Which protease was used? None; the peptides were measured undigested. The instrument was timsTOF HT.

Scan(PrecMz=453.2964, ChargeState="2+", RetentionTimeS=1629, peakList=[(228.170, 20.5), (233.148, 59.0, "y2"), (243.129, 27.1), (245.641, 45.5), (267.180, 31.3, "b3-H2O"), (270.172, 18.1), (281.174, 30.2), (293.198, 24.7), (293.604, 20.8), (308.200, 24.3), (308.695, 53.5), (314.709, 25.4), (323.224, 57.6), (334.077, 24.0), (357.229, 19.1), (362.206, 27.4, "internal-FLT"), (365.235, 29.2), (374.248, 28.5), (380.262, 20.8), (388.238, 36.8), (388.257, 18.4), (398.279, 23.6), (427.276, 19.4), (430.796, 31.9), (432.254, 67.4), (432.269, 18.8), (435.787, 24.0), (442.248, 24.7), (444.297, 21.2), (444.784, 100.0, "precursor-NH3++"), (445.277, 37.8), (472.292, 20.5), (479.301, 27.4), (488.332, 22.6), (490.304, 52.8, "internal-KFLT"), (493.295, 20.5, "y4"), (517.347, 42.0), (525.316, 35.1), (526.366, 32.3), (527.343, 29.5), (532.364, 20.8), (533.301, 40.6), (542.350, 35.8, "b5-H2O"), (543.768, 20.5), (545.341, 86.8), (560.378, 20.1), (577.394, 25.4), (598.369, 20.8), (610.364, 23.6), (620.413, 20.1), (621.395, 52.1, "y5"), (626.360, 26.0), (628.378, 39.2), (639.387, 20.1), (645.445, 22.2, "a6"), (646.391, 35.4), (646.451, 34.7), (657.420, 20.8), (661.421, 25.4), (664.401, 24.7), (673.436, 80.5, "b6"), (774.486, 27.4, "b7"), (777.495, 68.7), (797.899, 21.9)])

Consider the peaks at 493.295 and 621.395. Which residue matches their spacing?
A gap of 128.100 fits lysine (K), residue mass 128.095.

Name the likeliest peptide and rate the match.
KGVKFLTL
Estimated confidence: 0.95

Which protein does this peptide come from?
Ubiquitin carboxyl-terminal hydrolase 7 (Usp7, Q6A4J8), residues 392 to 399.

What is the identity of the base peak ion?
m/z 444.784 represents precursor-NH3++, namely the whole peptide after loss of ammonia.